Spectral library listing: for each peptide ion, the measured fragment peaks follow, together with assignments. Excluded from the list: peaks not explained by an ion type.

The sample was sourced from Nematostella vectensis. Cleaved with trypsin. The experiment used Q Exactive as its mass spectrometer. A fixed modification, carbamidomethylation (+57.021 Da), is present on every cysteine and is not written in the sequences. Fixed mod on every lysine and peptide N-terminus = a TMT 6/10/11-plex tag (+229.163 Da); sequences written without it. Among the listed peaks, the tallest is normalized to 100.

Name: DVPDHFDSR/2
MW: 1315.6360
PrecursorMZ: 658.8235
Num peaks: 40
110.071 20 immonium H
112.087 4 immonium R-NH3
120.080 4 immonium F
157.108 2 y1-H2O
158.092 4 y1-NH3
175.118 16 y1
230.169 12 tag ion
244.140 2 y2-H2O
257.139 2 internal HF-CO
262.150 100 y2
285.134 4 internal HF
345.196 41 b1
350.146 2 internal PDH
360.149 2 y3-NH3
377.176 3 y3
388.198 1 b5-H2O^2
397.204 13 b5^2
400.160 3 internal DHF
416.269 16 a2
437.195 1 y7^2
444.264 24 b2
470.739 1 b6^2
519.246 2 b7-H2O^2
524.244 1 y4
528.251 10 b7^2
541.317 2 b3
562.762 2 b8-H2O^2
612.239 5 internal PDHFD
643.291 1 y5-H2O
656.343 43 b4
661.302 45 y5
765.404 2 a5
776.328 2 y6
793.401 6 b5
873.380 13 y7
940.468 2 b6
954.438 2 y8-H2O
972.449 15 y8
1037.478 1 b7-H2O
1055.495 15 b7
Confidence: 0.99

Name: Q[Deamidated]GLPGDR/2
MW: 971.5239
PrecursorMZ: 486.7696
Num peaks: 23
112.087 13 immonium R-NH3
155.081 3 internal PG
158.092 13 y1-NH3
175.118 100 y1
230.169 37 tag ion
270.107 11 internal PGD
273.118 6 y2-NH3
290.145 2 y2
330.139 3 y3-NH3
331.216 8 a1
359.211 12 b1
388.237 2 a2
416.233 25 b2
427.192 25 y4-NH3
444.218 15 y4
477.763 6 p-H2O^2
501.321 27 a3
529.316 51 b3
557.302 2 y5
614.323 21 y6
626.368 2 b4
683.389 6 b5
798.414 21 b6
Confidence: 0.99

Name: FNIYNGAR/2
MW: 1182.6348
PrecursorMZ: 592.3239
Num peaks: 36
112.087 20 immonium R-NH3
120.080 5 immonium F
136.075 62 immonium Y
157.108 4 y1-H2O
158.092 40 y1-NH3
172.071 6 internal NG
175.118 100 y1
200.138 6 internal NI-CO
228.133 7 internal NI
230.169 96 tag ion
243.108 6 internal NGA
246.155 4 y2
278.112 7 internal YN
286.150 13 y3-NH3
303.176 10 y3
335.134 6 internal YNG
349.242 18 a1
377.237 24 b1
400.192 19 y4-NH3
417.219 10 y4
463.285 8 a2
491.280 63 b2
563.256 7 y5-NH3
576.368 30 a3
580.281 18 y5
583.317 9 p-H2O^2
583.809 20 p-NH3^2
604.363 78 b3
693.365 13 y6
739.431 8 a4
767.425 33 b4
790.380 9 y7-NH3
807.408 36 y7
853.471 4 a5
881.468 21 b5
938.489 27 b6
Confidence: 0.99

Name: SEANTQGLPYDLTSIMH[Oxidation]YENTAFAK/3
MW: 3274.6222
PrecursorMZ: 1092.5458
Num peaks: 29
110.071 100 immonium H
111.073 7 immonium H+i
120.080 21 immonium F
136.075 10 immonium Y
230.169 86 tag ion
317.201 10 b1
376.149 99 internal PYD
376.274 38 y1
418.248 7 a2
446.243 23 b2
489.233 17 internal LPYD
517.281 14 b3
590.280 9 internal PYDLT
631.322 20 b4
704.375 6 a5
714.359 8 b5-H2O
732.369 18 b5
842.419 8 b6-H2O
860.426 37 b6
899.440 8 b7-H2O
917.449 100 b7
1290.642 8 b10
1307.654 8 y9-H2O
1325.665 44 y9
1405.677 19 b11
1456.704 19 y10
1518.759 8 b12
1656.818 7 y12
2246.089 10 y17
Confidence: 0.98